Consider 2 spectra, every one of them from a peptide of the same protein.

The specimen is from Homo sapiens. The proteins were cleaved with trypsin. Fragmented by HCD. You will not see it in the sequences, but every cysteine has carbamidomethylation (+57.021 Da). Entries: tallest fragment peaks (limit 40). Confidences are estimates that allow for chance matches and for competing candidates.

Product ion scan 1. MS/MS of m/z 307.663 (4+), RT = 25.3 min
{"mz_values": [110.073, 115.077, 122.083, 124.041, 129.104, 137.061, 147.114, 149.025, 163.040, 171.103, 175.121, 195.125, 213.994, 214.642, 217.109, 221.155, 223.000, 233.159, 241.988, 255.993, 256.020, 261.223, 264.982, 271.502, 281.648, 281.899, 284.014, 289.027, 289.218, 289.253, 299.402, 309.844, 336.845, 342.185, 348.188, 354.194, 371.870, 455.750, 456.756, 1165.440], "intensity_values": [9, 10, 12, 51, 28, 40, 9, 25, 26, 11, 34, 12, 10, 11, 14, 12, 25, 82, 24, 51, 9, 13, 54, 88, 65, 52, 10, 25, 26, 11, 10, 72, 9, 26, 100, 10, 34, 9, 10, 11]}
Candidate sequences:
* NADDDRIPRR (firm)
Matched peaks:
mz,ion
348.188,y8+++
271.502,y6+++
233.159,y5+++
309.844,y7+++
175.121,y1+
371.870,y9+++
214.642,y3++
455.750,y7-NH3++

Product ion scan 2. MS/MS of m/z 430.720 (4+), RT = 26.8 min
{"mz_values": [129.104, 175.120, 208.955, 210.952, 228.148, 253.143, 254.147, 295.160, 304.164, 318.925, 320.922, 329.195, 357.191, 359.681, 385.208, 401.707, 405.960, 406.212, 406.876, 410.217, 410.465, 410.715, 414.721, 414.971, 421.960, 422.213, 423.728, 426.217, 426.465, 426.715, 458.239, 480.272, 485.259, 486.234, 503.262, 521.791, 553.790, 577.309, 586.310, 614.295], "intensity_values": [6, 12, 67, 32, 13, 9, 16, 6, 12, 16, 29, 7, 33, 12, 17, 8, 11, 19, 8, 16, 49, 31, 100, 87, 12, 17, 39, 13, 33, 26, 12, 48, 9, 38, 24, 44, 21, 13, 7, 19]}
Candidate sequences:
* RAEEQM[Oxidation]LKEREER (firm)
Matched peaks:
mz,ion
414.721,y6-H2O++
480.272,y7++
521.791,y8-CH4SO++
423.728,y6++
486.234,b4+
357.191,b3+
426.465,precursor-NH3++++
426.715,precursor-NH3++++ isotope
553.790,y8++
614.295,b5+
228.148,b2+
426.217,precursor-H2O++++
304.164,y2+
458.239,a4+
175.120,y1+
359.681,y5++
329.195,a3+
295.160,y4++

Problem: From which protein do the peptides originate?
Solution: Eukaryotic translation initiation factor 3 subunit A (EIF3A, Q14152).

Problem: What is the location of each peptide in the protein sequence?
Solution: RAEEQMLKEREER (817-829), NADDDRIPRR (1122-1131).

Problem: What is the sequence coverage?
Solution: 2% (23 of 1382 residues).